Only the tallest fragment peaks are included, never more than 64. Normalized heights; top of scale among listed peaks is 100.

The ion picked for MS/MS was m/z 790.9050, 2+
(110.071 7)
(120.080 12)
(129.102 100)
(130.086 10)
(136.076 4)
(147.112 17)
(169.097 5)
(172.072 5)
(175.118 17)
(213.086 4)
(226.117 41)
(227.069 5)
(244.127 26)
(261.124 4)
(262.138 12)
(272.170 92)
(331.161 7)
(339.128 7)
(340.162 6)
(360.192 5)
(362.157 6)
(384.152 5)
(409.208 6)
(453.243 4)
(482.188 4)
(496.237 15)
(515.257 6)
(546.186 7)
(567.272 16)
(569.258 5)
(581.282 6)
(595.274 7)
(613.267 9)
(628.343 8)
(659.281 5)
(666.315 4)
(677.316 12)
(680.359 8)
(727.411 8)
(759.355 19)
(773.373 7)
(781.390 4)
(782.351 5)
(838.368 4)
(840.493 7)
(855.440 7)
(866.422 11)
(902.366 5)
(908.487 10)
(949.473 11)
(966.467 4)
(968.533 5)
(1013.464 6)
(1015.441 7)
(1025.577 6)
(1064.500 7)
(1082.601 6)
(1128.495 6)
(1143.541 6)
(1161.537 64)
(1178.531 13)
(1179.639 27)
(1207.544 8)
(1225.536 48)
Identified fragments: 272.170 -> y2+, 1179.639 -> y12+, 175.118 -> y1+, 613.267 -> b7+, 628.343 -> y6+, 727.411 -> y7+, 840.493 -> y8+, 340.162 -> PGGQ internal, 1025.577 -> y10+, 515.257 -> y5+, 1082.601 -> y11+, 384.152 -> b4-H2O+, 453.243 -> PGGQL internal, 482.188 -> b5-NH3+, 213.086 -> b2-H2O+
Assignment: ETGNPGGQLVLAGDPR
Reliability: 99%
Elemental formula: C66H109N21O24 | Calculated monoisotopic mass: 1579.7954 Da | Error: +0.0 ppm | Cleavages seen: 10 of 15 | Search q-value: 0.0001 | Precursor neutral mass: 1579.795 Da

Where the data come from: Derived from Mus musculus. Sample details: extract: FFPE tissue, SDS lysis, FASP trypsin digestion. Proteolytic enzyme: trypsin. Measurements were performed with Orbitrap Exploris 480 as the instrument.